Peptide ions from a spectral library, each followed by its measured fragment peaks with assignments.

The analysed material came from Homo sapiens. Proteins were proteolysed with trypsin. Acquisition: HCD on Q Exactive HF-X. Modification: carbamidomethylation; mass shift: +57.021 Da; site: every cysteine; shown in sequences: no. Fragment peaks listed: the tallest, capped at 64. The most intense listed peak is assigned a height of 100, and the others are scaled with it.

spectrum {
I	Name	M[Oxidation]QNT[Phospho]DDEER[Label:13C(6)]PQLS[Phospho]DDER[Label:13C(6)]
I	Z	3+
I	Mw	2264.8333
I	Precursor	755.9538
mass/charge	RelativeIntensity %	ion
201.0875	20
212.1036	15	b(2)-CH4SO
227.1036	13
242.1488	16
259.0731	14	b(2)-NH3
270.1085	24
276.1021	26	b(2)
282.1802	23
296.1245	76
302.1894	14
310.1823	100	y(2)
353.2285	14
368.0856	27
390.1436	14	b(3)
425.2091	15	y(3)
595.4020	13
603.3705	42
618.6391	15
619.8166	20	y(10)-H3PO4^2+
634.3005	29
637.6261	16
651.2995	21
657.3053	82
658.7999	14
670.2908	15
678.9573	16
684.3274	23	y(11)-H3PO4^2+
684.9645	14
690.6309	17
690.9632	24
706.3569	30
706.8547	79
715.3463	22
715.8623	16
717.6190	14
723.2874	17	prec-H3PO4^3+
738.4176	15
741.8488	35	y(12)-H3PO4^2+
750.8649	19
779.9075	23
790.8474	13
794.3852	21
799.3609	31	y(13)-H3PO4^2+
818.3622	13
828.8922	13
835.4183	14
837.3955	15
837.8948	72
840.8808	68
848.3486	14	y(13)^2+
871.4254	14
889.3896	24
889.8702	24	y(14)-H3PO4^2+
892.9521	21
893.4247	19
897.9007	80
902.4390	23
946.8927	29	y(15)-H3PO4^2+
947.4294	32
950.9433	26
953.4220	21
955.9338	24
967.4209	17
1131.5280	15
}
Est. probability: 0.99

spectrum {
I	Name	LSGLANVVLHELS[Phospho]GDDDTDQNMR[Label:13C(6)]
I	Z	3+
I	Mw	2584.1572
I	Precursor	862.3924
mass/charge	RelativeIntensity %	ion
201.1239	43	b(2)
240.1347	86	b(3)-H2O
251.1511	13	internal-LH
258.1452	81	b(3)
267.1090	12	internal-HE
285.1567	17	internal-ANV
311.1737	11
312.1815	12	y(2)
329.1825	32	internal-SGLA
343.2345	56	a(4)
350.2181	14	internal-VLH
371.2295	14	b(4)
380.1909	13	internal-LHE
384.2274	11	internal-ANVV
414.2727	12	a(5)
426.2206	15	y(3)
442.2659	10	b(5)
479.2604	11	internal-VLHE
525.2665	14
539.2829	11	b(6)-NH3
554.2797	60	y(4)
634.3708	11
669.3109	26	y(5)
692.3777	10
763.4100	15
770.3568	50	y(6)
810.8378	69	y(14)-H3PO4^2+
859.8236	18	y(14)^2+
867.3793	37	y(7)-H2O
876.5114	13
885.3835	44	y(7)
908.3987	10	b(17)^2+
916.9110	53	y(16)-H3PO4^2+
965.9061	15	y(16)^2+
966.4398	36	y(17)-H3PO4^2+
1000.4113	46	y(8)
1014.9677	14
1015.4539	17
1023.4693	65	y(18)-H3PO4^2+
1049.9828	13
1050.4822	21
1058.9873	100	y(19)-H3PO4^2+
1064.4709	11
1072.4631	14	y(18)^2+
1107.9784	19	y(19)^2+
1115.4728	13
1116.0227	12
1133.6302	10	b(11)
1135.5254	15
1144.0444	64	y(21)-H3PO4^2+
1172.4602	42	y(10)
1178.5621	13
1187.5618	61	y(22)-H3PO4^2+
1193.0459	14	y(21)^2+
1236.5387	11	y(22)^2+
1241.4800	46	y(11)-H3PO4
1339.4584	15	y(11)
1354.5680	67	y(12)-H3PO4
1465.5978	19
1483.6116	52	y(13)-H3PO4
1563.6206	9
1620.6678	50	y(14)-H3PO4
1733.7639	30	y(15)-H3PO4
1832.7896	10
}
Est. probability: 0.99